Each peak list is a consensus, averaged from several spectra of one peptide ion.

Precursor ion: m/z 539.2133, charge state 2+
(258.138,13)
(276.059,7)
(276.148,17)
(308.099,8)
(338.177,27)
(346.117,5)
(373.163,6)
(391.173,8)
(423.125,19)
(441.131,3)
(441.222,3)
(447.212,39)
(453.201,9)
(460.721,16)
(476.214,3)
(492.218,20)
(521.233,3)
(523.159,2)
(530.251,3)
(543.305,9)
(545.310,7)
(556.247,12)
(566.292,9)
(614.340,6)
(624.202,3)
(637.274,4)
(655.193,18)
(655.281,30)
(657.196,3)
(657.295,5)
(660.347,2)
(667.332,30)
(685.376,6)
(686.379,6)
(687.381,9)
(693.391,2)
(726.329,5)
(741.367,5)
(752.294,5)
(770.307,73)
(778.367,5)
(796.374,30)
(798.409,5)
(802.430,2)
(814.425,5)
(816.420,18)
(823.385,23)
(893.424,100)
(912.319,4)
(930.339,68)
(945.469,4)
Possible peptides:
- FC[Carbamidomethyl]DYTN[Deamidated]EK | almost certain
Chemical formula: C46H64N10O18S; Calculated mass: 1076.4121 Da; Matched intensity: 38%; Backbone bonds with an ion: 6 of 7; Residues whose order the peaks leave open: E7-K8
Ion assignments: y2-H2O 258.138; y2 276.148; b2 308.099; internal TN[Deamidated]E 346.117; y3-H2O 373.163; y3 391.173; b3 423.125; y4 492.218; y5-H2O 637.274; y5 655.281; y6-H2O 752.294; y6 770.307; y7-H2O 912.319; y7 930.339

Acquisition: The sample material stems from Zea mays. Acquired with CID fragmentation.